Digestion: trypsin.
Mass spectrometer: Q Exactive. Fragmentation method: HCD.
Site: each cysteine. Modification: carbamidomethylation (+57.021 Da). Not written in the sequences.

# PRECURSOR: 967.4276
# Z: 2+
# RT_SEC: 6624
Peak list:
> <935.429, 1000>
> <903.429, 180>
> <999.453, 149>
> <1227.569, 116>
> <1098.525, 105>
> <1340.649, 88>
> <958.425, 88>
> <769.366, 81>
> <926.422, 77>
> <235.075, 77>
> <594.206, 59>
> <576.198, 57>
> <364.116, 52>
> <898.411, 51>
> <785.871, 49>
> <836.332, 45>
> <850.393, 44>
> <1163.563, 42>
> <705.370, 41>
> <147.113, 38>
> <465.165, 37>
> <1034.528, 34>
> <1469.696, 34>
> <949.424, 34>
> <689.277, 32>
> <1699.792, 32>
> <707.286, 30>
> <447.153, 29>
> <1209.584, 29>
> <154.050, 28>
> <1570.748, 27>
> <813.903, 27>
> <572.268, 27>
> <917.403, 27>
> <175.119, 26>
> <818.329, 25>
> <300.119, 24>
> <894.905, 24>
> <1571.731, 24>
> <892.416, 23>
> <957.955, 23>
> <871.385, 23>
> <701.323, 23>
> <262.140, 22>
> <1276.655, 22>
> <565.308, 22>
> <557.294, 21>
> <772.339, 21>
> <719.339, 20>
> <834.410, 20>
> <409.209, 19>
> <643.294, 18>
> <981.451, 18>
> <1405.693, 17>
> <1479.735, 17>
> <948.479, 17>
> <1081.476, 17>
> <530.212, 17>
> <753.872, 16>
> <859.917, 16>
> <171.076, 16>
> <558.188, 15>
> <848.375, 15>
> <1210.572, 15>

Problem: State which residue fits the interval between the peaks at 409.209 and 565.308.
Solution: Here the gap is 156.099, a match for arginine (R) with its residue mass of 156.101.

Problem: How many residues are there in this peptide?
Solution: Residue count: 16.

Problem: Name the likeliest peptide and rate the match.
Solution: SM[Oxidation]ETELEVTEGM[Oxidation]RFDK 99%

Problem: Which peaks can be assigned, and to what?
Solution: {"y1": 147.11, "y2": 262.14, "y3": 409.21, "y4": 565.31, "y6": 769.37, "y7": 898.41, "y8": 999.45, "y9": 1098.53, "y10": 1227.57, "y11": 1340.65, "y12": 1469.70, "y13": 1570.75, "y13++": 785.87, "y14": 1699.79, "y14++": 850.39, "b2": 235.08, "b3": 364.12, "b4": 465.17, "b5": 594.21, "b6": 707.29, "b7": 836.33, "y6-CH4SO": 705.37, "y7-CH4SO": 834.41, "y8-H2O": 981.45, "y9-CH4SO": 1034.53, "y10-CH4SO": 1163.56, "y11-CH4SO": 1276.66, "y12-CH4SO": 1405.69, "y13-CH4SO++": 753.87, "b2-CH4SO": 171.08, "b3-CH4SO": 300.12, "b4-H2O": 447.15, "b5-CH4SO": 530.21, "b5-H2O": 576.20, "b6-CH4SO": 643.29, "b6-H2O": 689.28, "b7-CH4SO": 772.34, "b7-H2O": 818.33, "prec-CH4SO++": 935.43, "prec-H2O++": 958.43}

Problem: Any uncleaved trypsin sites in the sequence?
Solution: No cut occurred after R13, so the count is 1.

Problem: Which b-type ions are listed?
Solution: b2, b3, b4, b5, b6 and b7.

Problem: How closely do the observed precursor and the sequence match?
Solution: Using the theoretical m/z of 967.4295, one obtains an error of -2.0 ppm.

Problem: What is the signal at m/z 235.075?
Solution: The ion at m/z 235.075 is b2, corresponding to the first 2 residues (SM), charge 1+.